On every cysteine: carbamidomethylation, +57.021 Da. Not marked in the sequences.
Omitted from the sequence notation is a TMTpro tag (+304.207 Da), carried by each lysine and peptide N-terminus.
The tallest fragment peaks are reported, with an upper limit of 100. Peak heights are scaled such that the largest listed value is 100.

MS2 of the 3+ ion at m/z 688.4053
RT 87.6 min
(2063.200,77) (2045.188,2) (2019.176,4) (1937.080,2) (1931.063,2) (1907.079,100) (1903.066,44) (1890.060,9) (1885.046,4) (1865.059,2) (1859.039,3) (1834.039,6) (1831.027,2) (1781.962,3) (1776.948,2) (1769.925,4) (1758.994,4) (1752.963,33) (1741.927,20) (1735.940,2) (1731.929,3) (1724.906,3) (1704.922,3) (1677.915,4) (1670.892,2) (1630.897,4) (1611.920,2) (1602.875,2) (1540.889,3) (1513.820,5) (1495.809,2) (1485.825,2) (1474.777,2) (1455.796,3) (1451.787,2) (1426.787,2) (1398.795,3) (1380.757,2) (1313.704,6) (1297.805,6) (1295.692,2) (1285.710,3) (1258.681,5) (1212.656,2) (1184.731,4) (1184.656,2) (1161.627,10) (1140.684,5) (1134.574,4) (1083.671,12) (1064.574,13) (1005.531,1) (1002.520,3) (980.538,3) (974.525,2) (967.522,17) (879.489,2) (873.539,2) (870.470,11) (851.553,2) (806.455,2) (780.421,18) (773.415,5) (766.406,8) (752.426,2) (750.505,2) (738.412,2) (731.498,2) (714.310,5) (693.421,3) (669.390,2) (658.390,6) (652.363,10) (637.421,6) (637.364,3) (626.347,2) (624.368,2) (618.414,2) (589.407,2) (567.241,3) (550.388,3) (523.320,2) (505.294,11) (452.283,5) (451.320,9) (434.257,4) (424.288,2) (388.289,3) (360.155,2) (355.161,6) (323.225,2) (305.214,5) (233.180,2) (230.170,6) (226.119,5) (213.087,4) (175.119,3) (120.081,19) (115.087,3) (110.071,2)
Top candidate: not identified

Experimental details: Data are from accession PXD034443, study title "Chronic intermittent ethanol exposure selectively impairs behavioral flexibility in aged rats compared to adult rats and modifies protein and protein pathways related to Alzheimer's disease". This sample is of Rattus norvegicus origin. Conditions of this sample: material: hippocampus; time: young adult (8 weeks old at start); tmt mix: ethanol gavage and water gavage rats; fraction: 14. Proteolytic enzyme: trypsin. Data acquired on Q Exactive HF.